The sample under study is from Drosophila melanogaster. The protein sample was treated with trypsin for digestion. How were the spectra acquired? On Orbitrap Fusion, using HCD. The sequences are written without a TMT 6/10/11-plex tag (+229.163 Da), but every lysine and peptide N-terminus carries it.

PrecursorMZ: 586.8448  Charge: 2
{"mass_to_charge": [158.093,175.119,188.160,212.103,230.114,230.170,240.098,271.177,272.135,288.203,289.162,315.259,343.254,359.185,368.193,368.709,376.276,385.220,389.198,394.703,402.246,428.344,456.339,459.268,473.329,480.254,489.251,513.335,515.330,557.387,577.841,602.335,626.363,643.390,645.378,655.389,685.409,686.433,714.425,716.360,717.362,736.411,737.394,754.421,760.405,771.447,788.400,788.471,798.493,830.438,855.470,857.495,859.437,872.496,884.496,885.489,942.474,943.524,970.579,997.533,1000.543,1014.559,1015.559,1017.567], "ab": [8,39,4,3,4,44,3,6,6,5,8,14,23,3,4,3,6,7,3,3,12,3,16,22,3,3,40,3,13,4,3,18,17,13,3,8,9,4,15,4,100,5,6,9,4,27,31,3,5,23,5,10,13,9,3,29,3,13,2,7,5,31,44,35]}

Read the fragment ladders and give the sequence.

Precursor: m/z 586.8448; charge: 2+; neutral mass: 1171.675 Da.

y ions in order from the C-terminus, measured from water plus a proton (19.018):
y1 175.119: +156.101 = R
y2 288.203: +113.084 = L/I
y3 402.246: +114.043 = N
y4 459.268: +57.022 = G
y(n) 830.438: +371.170 = an unassigned stretch
Subtract the last y ion from the whole peptide (MH+): 342.24 = L/I with the terminal +229.16

b ions in order from the N-terminus, measured from a proton (1.007):
b1 343.254: +342.247 = L/I with the terminal +229.16
b2 456.339: +113.085 = L/I
b4 714.425: +258.086 = a mass that would fit E + E
b5 771.447: +57.022 = G
b6 885.489: +114.042 = N
From the final b ion to the full peptide (MH+, water subtracted): 269.18 = possibly L/I + R

From these steps alone: LL(258.086 Da)GNLR. L = Leu or Ile.

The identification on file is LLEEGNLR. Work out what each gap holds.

258.086 Da is EE, whose residues add up to 258.085.
Calculated mass 1171.676 Da; observed 1171.675 Da.

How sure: 0.99
What each peak is:
230.170  tag ion
175.119  y1
885.489  b6
771.447  b5
830.438  y7
343.254  b1
459.268  y4
456.339  b2
714.425  b4
315.259  a1
402.246  y3
857.495  a6
158.093  y1-NH3
385.220  y3-NH3
271.177  y2-NH3
288.203  y2
686.433  a4
557.387  a3
359.185  y6^2
577.841  p-H2O^2
428.344  a2